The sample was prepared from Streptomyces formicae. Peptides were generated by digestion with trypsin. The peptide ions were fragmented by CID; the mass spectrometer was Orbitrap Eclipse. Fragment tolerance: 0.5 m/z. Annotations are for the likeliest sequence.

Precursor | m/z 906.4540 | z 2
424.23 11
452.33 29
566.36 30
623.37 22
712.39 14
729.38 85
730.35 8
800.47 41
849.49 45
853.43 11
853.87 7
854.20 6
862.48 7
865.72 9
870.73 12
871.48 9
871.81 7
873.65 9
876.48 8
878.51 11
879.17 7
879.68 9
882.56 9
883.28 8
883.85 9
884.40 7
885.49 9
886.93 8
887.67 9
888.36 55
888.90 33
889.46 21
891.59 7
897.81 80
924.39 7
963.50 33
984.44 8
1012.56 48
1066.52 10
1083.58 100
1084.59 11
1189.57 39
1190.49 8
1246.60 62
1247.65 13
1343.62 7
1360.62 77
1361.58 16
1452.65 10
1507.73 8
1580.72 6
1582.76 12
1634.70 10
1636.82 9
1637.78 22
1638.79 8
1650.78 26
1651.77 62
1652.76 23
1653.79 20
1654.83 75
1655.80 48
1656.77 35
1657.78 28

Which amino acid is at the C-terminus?
It is arginine (R).

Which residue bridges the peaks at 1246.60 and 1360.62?
The residue mass of asparagine (N) is 114.04, which matches the gap of 114.02.

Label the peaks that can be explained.
729.38 -> y7; 800.47 -> y8 +A; 963.50 -> y9 +Y; 1189.57 -> y11 +PE; 1246.60 -> y12 +G; 1360.62 -> y13 +N; 452.33 -> b1 +(tmtpro)-F; 566.36 -> b2 +N; 623.37 -> b3 +G; 849.49 -> b5 +PE; 1012.56 -> b6 +Y; 1083.58 -> b7 +A; 1452.65 -> b11; 1637.78 -> b13 +GQ; 712.39 -> y7-NH3; 1343.62 -> y13-NH3; 1066.52 -> b7-NH3; 424.23 -> a1; 984.44 -> a6; 897.81 -> precursor-H2O^2+; 730.35 -> y7 13C; 1084.59 -> b7 13C; 1190.49 -> y11 13C; 1247.65 -> y12 13C; 1361.58 -> y13 13C; 1638.79 -> b13 13C

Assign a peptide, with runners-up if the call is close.
(tmtpro)-FNGPEYAPSNAGQR
P(correct): 99%

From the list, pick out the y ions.
y7, y8, y9, y11, y12 and y13.

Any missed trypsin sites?
None present.

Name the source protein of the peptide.
Octanoyltransferase (lipB, A0A291Q6M3), residues 163 to 176.